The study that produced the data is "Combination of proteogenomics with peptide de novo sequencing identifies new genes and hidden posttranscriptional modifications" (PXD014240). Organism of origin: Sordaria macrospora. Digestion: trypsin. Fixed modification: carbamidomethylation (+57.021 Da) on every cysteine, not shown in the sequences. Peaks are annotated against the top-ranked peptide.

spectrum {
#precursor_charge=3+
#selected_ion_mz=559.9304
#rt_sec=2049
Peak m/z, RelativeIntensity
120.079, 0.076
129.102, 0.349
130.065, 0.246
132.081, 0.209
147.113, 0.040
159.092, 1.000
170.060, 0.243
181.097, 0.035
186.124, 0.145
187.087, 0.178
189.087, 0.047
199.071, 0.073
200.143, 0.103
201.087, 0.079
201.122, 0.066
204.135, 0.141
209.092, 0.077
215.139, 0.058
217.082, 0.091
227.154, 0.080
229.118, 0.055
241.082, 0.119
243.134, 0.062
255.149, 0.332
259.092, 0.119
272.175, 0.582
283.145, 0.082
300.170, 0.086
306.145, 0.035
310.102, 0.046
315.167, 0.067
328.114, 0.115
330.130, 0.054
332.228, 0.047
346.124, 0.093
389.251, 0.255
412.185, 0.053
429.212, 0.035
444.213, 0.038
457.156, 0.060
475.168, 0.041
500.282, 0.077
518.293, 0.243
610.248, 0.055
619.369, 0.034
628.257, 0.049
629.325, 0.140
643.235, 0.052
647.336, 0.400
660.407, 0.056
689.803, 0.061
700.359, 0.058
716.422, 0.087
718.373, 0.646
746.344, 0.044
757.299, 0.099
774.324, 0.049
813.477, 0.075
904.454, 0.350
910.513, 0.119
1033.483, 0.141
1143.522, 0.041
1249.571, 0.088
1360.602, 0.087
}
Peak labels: 147.113 = y1 +K; 204.135 = y2 +G; 332.228 = y3 +K; 389.251 = y4 +G; 518.293 = y5 +E; 647.336 = y6 +E; 718.373 = y7 +A; 904.454 = y8 +W; 1033.483 = y9 +E; 1249.571 = y11 +SE; 689.803 = y12++ +E; 746.344 = y13++ +I; 300.170 = b2 +WI; 429.212 = b3 +E; 774.324 = b6 +SEE; 129.102 = y1-H2O; 186.124 = y2-H2O; 500.282 = y5-H2O; 629.325 = y6-H2O; 315.167 = y6-H2O++; 700.359 = y7-H2O; 444.213 = y8-NH3++; 1360.602 = y12-H2O; 272.175 = a2; 189.087 = internal ES-CO; 199.071 = internal ES-H2O; 201.087 = internal AE; 215.139 = internal IE-CO; 217.082 = internal ES; 241.082 = internal EE-H2O; 243.134 = internal IE; 259.092 = internal EE; 328.114 = internal ESE-H2O; 330.130 = internal AEE; 346.124 = internal ESE; 475.168 = internal ESEE; 159.092 = immonium W
Call: WIESEEWAEEGKGK, 0.99
Molecular formula: C75H108N18O26 | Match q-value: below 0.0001 | Protein match: Uncharacterized protein (SMACR_09199, A0A8S9A4K1) | Residues: 230-243 | Organism: Sordaria macrospora | Residues the ladder does not order: S4-E5